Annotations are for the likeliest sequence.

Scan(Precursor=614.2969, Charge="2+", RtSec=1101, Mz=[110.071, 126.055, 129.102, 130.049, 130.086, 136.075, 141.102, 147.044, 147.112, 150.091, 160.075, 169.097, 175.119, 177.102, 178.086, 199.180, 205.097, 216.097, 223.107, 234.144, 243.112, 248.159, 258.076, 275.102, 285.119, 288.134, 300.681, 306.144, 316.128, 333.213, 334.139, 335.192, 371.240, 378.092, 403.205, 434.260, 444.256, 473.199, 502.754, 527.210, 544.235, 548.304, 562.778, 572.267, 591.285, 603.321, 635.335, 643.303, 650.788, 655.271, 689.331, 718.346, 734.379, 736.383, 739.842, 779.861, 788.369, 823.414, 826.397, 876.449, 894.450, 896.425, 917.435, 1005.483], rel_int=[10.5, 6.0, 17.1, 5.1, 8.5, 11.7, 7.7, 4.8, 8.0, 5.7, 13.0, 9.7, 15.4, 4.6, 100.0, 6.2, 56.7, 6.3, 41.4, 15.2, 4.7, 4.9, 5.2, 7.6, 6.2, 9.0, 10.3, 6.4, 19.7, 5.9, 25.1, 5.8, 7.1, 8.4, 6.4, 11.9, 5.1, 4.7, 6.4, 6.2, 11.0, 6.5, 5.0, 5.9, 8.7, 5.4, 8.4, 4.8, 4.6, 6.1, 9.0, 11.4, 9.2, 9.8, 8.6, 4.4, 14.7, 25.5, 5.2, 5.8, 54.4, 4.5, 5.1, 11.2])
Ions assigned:
  147.11 y1 +K
  234.14 y2 +S
  333.21 y3 +V
  434.26 y4 +T
  548.30 y5 +N
  635.34 y6 +S
  736.38 y7 +T
  823.41 y8 +S
  894.45 y9 +A
  334.14 b2 +[+42.0106]-YQ
  129.10 y1-H2O
  130.09 y1-NH3
  403.21 y8-H2O 2+
  1005.48 y10-NH3
  502.75 y10-H2O 2+
  316.13 b2-H2O
  178.09 a1
  306.14 a2
  216.10 internal NT
  136.08 imm. Y
Ranked matches:
- [+42.0106]-YQASTSNTVSK	high, 99%
Modified residues: acetylation on the N-terminus | Theoretical neutral mass: 1226.5779 Da | Error: +1.1 ppm | Explained intensity: 48% | Species: Homo sapiens | Observed mass: 1226.579 Da

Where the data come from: The sample was prepared from Homo sapiens. Proteins were cut into peptides with trypsin. The data were collected using HCD fragmentation.